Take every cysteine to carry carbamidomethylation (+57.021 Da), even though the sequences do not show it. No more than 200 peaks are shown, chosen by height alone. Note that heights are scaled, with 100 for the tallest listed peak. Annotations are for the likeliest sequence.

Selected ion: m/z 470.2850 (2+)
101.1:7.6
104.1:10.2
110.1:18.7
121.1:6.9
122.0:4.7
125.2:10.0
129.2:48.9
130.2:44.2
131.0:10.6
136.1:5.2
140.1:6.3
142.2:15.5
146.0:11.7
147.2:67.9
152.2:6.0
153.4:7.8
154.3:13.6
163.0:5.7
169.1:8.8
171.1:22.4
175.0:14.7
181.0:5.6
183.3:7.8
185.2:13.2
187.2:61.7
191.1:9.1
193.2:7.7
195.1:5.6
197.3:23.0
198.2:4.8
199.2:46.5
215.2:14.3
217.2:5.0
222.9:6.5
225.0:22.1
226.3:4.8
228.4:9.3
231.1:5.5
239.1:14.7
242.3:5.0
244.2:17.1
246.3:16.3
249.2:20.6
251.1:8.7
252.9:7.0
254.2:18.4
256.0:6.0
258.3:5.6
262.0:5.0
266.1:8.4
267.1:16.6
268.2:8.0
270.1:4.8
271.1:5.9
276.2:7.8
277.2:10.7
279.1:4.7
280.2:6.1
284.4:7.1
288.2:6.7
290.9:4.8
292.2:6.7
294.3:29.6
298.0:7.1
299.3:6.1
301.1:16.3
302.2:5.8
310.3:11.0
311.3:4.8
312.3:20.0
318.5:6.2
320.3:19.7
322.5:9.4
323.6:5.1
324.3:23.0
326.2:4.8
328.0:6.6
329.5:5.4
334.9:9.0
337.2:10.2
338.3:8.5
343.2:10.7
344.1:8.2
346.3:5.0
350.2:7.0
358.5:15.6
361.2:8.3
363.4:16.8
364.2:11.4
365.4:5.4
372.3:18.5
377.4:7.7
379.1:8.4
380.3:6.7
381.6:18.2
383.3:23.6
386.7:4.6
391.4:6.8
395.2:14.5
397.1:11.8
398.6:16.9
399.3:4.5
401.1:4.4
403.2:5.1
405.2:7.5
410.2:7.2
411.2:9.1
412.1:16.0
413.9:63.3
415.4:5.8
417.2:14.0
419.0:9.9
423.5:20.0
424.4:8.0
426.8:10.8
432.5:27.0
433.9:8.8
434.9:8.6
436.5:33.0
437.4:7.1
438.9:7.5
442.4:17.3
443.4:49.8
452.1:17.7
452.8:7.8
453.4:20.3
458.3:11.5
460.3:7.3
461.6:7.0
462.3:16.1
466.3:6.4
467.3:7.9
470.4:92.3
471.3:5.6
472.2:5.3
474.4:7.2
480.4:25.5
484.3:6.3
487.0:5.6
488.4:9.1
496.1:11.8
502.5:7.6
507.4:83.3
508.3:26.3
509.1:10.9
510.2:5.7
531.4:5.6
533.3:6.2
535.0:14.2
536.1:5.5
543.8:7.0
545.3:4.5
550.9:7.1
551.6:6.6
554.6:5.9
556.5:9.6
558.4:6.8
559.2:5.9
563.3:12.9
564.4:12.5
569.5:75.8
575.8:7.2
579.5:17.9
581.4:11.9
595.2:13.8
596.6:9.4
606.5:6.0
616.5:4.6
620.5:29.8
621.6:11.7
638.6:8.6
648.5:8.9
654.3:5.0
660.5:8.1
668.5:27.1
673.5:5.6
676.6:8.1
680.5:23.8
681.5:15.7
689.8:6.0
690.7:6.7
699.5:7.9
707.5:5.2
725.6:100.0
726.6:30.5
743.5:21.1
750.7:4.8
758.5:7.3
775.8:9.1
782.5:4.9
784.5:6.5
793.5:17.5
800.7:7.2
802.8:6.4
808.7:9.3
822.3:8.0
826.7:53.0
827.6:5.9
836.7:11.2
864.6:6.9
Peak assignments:
y1 +K	147.2
y2 +V	246.3
y4 +SV	432.5
y5 +H	569.5
y6 +V	668.5
y7 +G	725.6
y8 +T	826.7
y8++	413.9
b2 +LT	215.2
b8	793.5
y1-H2O	129.2
y4-NH3	415.4
b2-H2O	197.3
a2	187.2
y7 isotope	726.6
y8 isotope	827.6
Rank 1: LTGVHSVVK, confident, 99%
Mods: none; Molecular formula: C42H74N12O12; Calculated monoisotopic mass: 938.5549 Da; Mass error: +0.6 ppm; Share of listed intensity explained: 23%; Backbone bonds with an ion: 7 of 8; Protein's organism: Deinococcus radiodurans; Measured neutral mass: 938.555 Da; Order taken from the database: S6-V7

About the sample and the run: Protease: trypsin. Fragmentation mode: HCD. Expect fragment mass errors of up to 0.5 m/z.